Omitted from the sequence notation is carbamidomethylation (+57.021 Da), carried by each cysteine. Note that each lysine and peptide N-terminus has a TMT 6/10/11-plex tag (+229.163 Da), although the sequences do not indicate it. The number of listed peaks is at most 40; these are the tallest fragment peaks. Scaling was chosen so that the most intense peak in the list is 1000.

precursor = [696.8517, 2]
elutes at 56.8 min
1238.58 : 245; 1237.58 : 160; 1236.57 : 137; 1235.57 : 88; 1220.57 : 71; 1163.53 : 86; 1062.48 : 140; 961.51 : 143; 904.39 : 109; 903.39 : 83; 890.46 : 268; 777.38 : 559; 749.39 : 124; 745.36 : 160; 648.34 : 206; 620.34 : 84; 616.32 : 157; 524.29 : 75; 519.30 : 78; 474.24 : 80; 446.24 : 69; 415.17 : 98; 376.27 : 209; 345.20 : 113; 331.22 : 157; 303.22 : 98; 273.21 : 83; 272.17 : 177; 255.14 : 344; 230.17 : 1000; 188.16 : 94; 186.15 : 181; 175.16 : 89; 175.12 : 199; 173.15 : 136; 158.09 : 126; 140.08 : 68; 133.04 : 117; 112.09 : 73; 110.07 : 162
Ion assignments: 112.09 immonium R-NH3, 133.04 immonium C(cam), 158.09 y1-NH3+, 175.12 y1+, 230.17 whole tag, 255.14 y2-NH3+, 272.17 y2+, 303.22 a1+, 331.22 b1+, 415.17 y3-NH3+, 519.30 b3+, 616.32 y5+, 620.34 a4+, 648.34 b4+, 745.36 y6+, 749.39 a5+, 777.38 b5+, 890.46 b6+, 1062.48 y9+
Candidate: TTSEELACPR
Confidence: high, 99%
Mods: only the fixed ones
Molecular formula: C54[13C]4H98N15[15N]O21S
Monoisotopic mass: 1391.6918 Da
Mass error: -2.1 ppm
Matched intensity: 63%
Bond coverage: 7 of 9
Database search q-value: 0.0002
From protein: Exportin-6 (XPO6, Q96QU8)
Precursor neutral mass: 1391.689 Da
Order not shown by the fragments: T2-S3, A7-C8

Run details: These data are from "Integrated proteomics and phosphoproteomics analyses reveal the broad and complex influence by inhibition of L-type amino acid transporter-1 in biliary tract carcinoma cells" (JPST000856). Sample species: Homo sapiens. Experimental condition: strain: KKU-055; material: biliary tract cancer cells; extract: whole proteome. Proteins were proteolysed with trypsin. Measurements were performed with Q Exactive as the instrument.